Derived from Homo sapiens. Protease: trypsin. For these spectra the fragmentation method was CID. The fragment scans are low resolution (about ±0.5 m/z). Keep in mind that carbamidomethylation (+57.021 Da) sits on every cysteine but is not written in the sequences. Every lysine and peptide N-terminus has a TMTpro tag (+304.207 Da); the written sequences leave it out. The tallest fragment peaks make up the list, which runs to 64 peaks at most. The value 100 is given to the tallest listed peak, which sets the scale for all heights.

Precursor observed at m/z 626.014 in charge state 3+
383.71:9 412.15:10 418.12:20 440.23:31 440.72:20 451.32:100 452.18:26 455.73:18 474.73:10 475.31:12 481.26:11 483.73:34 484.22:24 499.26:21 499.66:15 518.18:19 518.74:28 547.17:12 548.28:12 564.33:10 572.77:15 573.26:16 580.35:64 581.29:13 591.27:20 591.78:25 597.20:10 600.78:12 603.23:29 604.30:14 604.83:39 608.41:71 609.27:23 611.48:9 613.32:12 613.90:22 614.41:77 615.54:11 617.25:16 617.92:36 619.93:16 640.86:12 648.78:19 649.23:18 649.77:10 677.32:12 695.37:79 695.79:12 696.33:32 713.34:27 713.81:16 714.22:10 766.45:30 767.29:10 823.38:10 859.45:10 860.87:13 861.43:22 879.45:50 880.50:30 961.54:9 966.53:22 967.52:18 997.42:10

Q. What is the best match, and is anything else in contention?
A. AVQYLSSQDEK [0.99]

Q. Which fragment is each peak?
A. {"440.23": "b5++", "451.32": "y1", "452.18": "y1 isotope", "455.73": "y5++", "475.31": "b2", "483.73": "b6++", "499.26": "y6++", "580.35": "y2", "581.29": "y2 isotope", "591.27": "b8++", "648.78": "b9++", "677.32": "y3-H2O", "695.37": "y3", "713.34": "b10++", "766.45": "b4", "767.29": "b4 isotope", "823.38": "y4", "879.45": "b5", "880.50": "b5 isotope", "966.53": "b6", "997.42": "y6"}

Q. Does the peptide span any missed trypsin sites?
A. No site was missed.